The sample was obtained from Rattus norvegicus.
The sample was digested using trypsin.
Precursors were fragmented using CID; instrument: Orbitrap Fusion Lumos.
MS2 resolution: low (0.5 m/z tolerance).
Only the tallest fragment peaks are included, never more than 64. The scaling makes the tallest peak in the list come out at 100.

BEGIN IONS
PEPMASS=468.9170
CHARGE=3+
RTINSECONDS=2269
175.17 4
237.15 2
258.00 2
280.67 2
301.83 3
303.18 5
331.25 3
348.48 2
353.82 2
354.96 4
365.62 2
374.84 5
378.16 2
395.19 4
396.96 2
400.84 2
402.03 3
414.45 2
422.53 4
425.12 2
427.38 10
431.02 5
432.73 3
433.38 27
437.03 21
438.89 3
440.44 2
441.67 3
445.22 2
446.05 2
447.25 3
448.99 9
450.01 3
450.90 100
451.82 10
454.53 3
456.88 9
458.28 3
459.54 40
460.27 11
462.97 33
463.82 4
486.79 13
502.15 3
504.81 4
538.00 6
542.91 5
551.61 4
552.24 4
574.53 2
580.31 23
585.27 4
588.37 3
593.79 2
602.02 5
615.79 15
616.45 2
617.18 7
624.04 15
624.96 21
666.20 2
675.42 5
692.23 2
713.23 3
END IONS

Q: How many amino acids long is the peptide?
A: The peptide is 11 residues long.

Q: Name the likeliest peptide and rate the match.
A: [+229.1629]-SREQSEGVGAR
Assignment confidence: high, 99%

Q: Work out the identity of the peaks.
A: 175.17: y1, 303.18: y3, 459.54: y5, 462.97: precursor-H2O(3+), 580.31: b9(2+), 588.37: y6, 615.79: b10(2+), 675.42: y7